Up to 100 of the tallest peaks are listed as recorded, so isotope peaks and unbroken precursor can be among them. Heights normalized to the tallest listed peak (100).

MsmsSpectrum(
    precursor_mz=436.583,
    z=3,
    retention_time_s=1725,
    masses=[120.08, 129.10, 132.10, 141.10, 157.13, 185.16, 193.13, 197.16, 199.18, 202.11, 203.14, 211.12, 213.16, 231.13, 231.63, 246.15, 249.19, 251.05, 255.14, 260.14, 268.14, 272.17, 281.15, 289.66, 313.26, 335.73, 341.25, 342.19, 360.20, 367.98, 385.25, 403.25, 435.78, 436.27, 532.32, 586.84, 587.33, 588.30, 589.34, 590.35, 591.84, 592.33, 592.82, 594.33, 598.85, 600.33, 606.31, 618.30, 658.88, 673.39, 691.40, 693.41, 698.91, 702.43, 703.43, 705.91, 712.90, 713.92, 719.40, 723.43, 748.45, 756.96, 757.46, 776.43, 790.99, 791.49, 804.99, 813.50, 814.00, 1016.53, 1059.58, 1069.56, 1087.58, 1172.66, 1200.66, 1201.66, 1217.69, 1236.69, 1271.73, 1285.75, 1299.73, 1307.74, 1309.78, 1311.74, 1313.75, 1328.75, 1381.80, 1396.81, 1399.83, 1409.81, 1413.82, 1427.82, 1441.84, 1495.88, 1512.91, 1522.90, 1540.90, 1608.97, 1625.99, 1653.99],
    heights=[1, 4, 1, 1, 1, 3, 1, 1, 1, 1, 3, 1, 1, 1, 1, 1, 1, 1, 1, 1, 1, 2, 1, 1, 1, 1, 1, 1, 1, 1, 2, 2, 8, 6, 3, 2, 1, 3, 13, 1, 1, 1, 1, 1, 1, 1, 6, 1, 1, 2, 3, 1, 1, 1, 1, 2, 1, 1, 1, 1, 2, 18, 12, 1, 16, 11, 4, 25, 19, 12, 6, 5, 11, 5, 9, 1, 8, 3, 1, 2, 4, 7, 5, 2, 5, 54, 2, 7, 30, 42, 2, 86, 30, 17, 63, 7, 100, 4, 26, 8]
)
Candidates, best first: {"APRHGSLGFLPR": 0.90}
Chemical formula: C59H94N20O14; Calculated mass: 1306.7258 Da; Bonds covered: 8 of 11; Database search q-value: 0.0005; Organism: Homo sapiens; Residues the ladder does not order: P2-H4, P11-R12
Ion assignments:
  272.17 y2
  385.25 y3
  193.13 y3++
  532.32 y4
  589.34 y5
  702.43 y6
  1236.69 y11
  231.63 b4++
  260.14 b5++
  606.31 b6
  360.20 b7++
  255.14 y2-NH3
  588.30 b6-H2O
  141.10 a2
  1307.74 precursor
  590.35 y5 13C

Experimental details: The sample originates from Homo sapiens. Conditions of this sample: strain: C1R.B*07:02; material: B-lymphoblastoid cells; genotype: transfected with HLA-B*07:02; treatment: uninfected; extract: HLA class I peptides immunopurified with W6/32 antibody; fraction: pool 7. Protease digestion: not performed. The data come from Q Exactive.